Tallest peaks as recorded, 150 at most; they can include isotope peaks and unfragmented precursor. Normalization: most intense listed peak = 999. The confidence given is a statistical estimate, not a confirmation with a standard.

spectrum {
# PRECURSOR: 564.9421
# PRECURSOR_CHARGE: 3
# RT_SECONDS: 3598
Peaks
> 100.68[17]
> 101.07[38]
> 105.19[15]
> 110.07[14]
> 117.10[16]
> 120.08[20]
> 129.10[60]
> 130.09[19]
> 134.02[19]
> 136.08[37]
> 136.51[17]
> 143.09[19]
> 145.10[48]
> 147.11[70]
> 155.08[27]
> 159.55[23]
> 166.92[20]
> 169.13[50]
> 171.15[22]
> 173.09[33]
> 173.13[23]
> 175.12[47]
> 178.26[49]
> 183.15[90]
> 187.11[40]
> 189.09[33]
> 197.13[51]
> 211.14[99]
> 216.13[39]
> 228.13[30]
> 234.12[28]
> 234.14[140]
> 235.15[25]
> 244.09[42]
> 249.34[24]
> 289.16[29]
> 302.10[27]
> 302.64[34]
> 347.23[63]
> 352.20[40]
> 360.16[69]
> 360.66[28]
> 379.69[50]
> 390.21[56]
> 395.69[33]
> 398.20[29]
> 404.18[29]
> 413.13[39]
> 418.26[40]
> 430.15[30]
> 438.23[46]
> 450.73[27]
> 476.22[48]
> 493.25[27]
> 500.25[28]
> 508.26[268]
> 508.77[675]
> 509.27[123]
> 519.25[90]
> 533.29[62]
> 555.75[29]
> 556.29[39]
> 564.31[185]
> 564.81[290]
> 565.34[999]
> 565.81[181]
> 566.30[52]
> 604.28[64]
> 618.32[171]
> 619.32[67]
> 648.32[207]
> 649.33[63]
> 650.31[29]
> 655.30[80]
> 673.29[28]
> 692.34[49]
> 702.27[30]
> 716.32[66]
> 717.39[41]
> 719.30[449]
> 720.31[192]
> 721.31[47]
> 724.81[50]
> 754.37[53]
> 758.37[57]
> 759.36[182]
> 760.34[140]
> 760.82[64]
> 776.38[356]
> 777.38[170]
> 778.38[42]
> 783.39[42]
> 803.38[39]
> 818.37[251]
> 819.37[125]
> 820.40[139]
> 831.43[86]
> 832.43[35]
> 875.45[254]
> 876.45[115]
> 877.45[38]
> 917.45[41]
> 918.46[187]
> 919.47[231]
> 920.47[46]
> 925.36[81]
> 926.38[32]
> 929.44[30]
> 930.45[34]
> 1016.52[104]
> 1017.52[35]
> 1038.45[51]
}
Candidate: KM[+15.9949]EAQDVVQDDALSK
Confidence: 99%
Modified residues: oxidation on M2 | Monoisotopic mass: 1691.8036 Da | Precursor mass error: +0.5 ppm | Backbone bonds with an ion: 11 of 14 | Measured neutral mass: 1691.804 Da
Fragment annotation: 147.11 (y1 +K); 234.14 (y2 +S); 347.23 (y3 +L); 418.26 (y4 +A); 533.29 (y5 +D); 648.32 (y6 +D); 776.38 (y7 +Q); 875.45 (y8 +V); 438.23 (y8++); 476.22 (b4); 604.28 (b5 +Q); 302.64 (b5++); 719.30 (b6 +D); 360.16 (b6++); 818.37 (b7 +V); 917.45 (b8 +V); 129.10 (y1-H2O); 130.09 (y1-NH3); 216.13 (y2-H2O); 758.37 (y7-H2O); 759.36 (y7-NH3); 379.69 (y7-H2O++); 655.30 (b6-CH4SO); 702.27 (b6-NH3); 754.37 (b7-CH4SO); 302.10 (internal DDA); 101.07 (immonium Q); 235.15 (y2 M+1); 360.66 (b6++ M+1); 649.33 (y6 M+1); 720.31 (b6 M+1); 721.31 (b6 M+2); 777.38 (y7 M+1); 778.38 (y7 M+2); 819.37 (b7 M+1); 876.45 (y8 M+1)
Probable second peptide in the scan: IPVQETDISK (2+, m/z 565.31): 211.14 (b2); 783.39 (b7); 820.40 (y7); 919.47 (y8); 1016.52 (y9)

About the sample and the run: enzyme=trypsin. How were the ions fragmented? By HCD.